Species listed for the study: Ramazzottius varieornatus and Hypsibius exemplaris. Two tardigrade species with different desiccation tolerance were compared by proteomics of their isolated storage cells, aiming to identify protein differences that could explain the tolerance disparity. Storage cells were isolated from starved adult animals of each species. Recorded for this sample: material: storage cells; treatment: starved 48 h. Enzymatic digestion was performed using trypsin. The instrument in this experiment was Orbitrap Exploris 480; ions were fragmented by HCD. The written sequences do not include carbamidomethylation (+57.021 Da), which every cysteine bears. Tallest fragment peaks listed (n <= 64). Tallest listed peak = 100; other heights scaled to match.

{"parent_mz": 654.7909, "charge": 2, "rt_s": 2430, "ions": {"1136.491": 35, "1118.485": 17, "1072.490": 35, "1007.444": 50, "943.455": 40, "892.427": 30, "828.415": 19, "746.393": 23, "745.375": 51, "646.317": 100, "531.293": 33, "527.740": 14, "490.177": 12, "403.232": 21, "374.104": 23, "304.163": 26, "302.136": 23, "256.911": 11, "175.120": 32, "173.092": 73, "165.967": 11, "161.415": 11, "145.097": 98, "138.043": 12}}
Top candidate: TAEDM[+15.9949]VDQVER - 99%
Mods: oxidation on M5; Monoisotopic mass: 1307.5663 Da; Matched intensity: 83%; Cleavages seen: 9 of 10; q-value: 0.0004; Neutral mass: 1307.567 Da; Stretches of unproven order: T1-A2
Identified fragments:
| m/z | ion |
|---|---|
| 145.097 | a2 |
| 173.092 | b2 |
| 175.120 | y1 |
| 302.136 | b3 |
| 304.163 | y2 |
| 403.232 | y3 |
| 531.293 | y4 |
| 646.317 | y5 |
| 745.375 | y6 |
| 892.427 | y7 |
| 943.455 | y8-CH4SO |
| 1007.444 | y8 |
| 1072.490 | y9-CH4SO |
| 1118.485 | y9-H2O |
| 1136.491 | y9 |